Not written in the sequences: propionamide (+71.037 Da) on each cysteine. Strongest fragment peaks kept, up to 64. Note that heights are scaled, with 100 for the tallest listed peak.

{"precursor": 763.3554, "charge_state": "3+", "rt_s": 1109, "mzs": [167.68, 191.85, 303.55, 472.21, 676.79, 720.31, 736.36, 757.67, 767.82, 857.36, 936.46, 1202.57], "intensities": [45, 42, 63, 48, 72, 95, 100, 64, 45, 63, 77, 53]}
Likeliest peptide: AREDAEGQTQHESLGSAGTSTR
ID confidence: fairly high, 90%
Chemical formula: C89H146N32O39 | Precursor error: +0.8 ppm | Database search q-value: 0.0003 | Organism: Bos taurus
Annotation: 736.36: y8, 936.46: y10 +SL, 1202.57: y12 +HE, 472.21: b4, 857.36: b8, 676.79: b12^2+, 720.31: b13^2+ +S, 757.67: prec-17^3+

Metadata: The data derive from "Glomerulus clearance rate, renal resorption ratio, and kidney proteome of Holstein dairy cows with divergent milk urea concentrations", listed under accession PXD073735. The sample was sourced from Bos taurus. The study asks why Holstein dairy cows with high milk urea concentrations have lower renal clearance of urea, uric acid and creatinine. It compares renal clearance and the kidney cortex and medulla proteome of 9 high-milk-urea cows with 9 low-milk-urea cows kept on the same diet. Experimental condition: strain: German Holstein; material: kidney cortex and medulla; medium: total mixed ration, 15% crude protein. Peptides were generated by digestion with trypsin. Spectra from Q Exactive HF.